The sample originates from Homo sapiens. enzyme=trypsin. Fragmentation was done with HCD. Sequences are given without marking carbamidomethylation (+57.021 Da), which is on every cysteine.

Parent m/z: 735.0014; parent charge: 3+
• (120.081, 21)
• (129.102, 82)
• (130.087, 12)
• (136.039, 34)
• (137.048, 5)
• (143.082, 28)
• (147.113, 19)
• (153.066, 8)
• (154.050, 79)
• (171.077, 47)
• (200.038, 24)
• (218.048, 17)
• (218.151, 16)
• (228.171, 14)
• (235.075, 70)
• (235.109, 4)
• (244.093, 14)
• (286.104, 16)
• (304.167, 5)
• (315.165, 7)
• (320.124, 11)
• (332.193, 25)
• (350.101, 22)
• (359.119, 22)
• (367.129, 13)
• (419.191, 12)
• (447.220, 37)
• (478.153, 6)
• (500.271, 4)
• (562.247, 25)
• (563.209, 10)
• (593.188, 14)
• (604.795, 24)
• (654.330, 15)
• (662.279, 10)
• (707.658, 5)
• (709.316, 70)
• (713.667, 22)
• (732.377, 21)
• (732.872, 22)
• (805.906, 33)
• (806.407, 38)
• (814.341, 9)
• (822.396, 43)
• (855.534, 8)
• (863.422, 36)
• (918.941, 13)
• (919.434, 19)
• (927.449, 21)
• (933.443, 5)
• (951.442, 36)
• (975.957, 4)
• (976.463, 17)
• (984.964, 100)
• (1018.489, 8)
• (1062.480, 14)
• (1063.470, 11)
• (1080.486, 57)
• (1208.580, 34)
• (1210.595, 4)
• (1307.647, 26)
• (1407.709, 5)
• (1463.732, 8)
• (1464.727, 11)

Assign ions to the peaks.
y17 2+ = 984.96; y1-H2O = 129.10; b2 = 235.08; y6 = 709.32; y9 = 1080.49; b2-CH4SO = 171.08; y7 = 822.40; y14 2+ iso1 = 806.41; y4 = 447.22; y15 2+ = 863.42; y8 = 951.44; y10 = 1208.58; y14 2+ = 805.91; y11 = 1307.65; y3 = 332.19; y5 = 562.25; y10 2+ = 604.80; precursor-CH4SO 3+ = 713.67; DQD internal = 359.12; b3 = 350.10; y16 2+ = 927.45; y13 2+ = 732.38; F immonium = 120.08; y1 = 147.11; y16-NH3 2+ iso1 = 919.43; y2 = 218.15; b3-CH4SO = 286.10; y11 2+ = 654.33; b5 = 593.19; VK internal = 228.17; DQ internal = 244.09; y9-H2O = 1062.48; y16-NH3 2+ = 918.94; y1-NH3 = 130.09; DFGV internal = 419.19; DFG internal = 320.12; y13 iso1 = 1464.73; y13 = 1463.73; y3-NH3 = 315.17; FGV internal = 304.17; KEEI internal = 500.27; y17-H2O 2+ = 975.96

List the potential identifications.
  SM(ox)DQDFGVVKEEIFDDNAK | very high, 99%

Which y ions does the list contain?
y1, y2, y3, y4, y5, y6, y7, y8, y9, y10, y11, y13, y14, y15, y16 and y17.

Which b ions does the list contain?
b2, b3 and b5.

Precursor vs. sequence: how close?
Error +1.7 ppm vs. calculated m/z 735.0002.